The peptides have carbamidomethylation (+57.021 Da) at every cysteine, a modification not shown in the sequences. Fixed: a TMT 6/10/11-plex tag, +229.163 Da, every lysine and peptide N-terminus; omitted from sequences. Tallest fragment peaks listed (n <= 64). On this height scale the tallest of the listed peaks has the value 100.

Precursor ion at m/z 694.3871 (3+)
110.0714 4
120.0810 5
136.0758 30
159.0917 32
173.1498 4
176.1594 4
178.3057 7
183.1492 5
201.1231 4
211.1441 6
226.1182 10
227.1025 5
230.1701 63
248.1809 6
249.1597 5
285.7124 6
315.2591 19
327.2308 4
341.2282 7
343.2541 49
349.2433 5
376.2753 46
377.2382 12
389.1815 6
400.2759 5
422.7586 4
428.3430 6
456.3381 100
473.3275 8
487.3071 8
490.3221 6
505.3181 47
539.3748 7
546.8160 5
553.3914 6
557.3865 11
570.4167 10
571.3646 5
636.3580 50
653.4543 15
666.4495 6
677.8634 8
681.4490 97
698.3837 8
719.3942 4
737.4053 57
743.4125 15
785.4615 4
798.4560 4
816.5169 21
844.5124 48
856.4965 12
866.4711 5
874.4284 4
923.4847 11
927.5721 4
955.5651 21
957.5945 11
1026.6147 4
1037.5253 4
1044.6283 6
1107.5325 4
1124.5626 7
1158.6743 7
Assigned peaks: Imm-Y at 136.0758; Imm-W at 159.0917; internal LP-CO at 183.1492; internal LS at 201.1231; internal LP at 211.1441; internal PQ at 226.1182; whole tag at 230.1701; a1 at 315.2591; b1 at 343.2541; y1 at 376.2753; internal PQY at 389.1815; a2 at 428.3430; b2 at 456.3381; y2-H2O at 487.3071; y2 at 505.3181; b3 at 553.3914; y3 at 636.3580; a4 at 653.4543; b4 at 681.4490; y4-H2O at 719.3942; y4 at 737.4053; a5 at 816.5169; b5 at 844.5124; y5 at 923.4847; b6 at 957.5945; b7-H2O at 1026.6147; y6 at 1037.5253; b7 at 1044.6283; y7-NH3 at 1107.5325; y7 at 1124.5626; b8 at 1158.6743
Top candidate: ILPQYLSNWTMEK
Chance of being right: 0.99
PTMs: only the fixed ones | Precursor mass error: -1.8 ppm | Cleavages seen: 12 of 12 | From protein: Apoptosis-inducing factor 1, mitochondrial (Aifm1, Q9Z0X1) | Protein positions: 342-354 | Taxon: Mus musculus | Measured neutral mass: 2080.139 Da | Order taken from the database: none

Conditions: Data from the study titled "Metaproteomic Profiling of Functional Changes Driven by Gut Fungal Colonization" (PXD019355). Derived from Mus musculus. Jejunal tissue lysed by bead-beating, trypsin digested, TMT 6-plex labelled, C18 nanoLC 120 min gradient, Orbitrap Fusion Lumos with MS2 and MS3 (SPS) acquisition. The sample: material: jejunal tissue. Enzyme used for proteolysis: trypsin. Fragmentation: HCD; instrument: Orbitrap Fusion Lumos.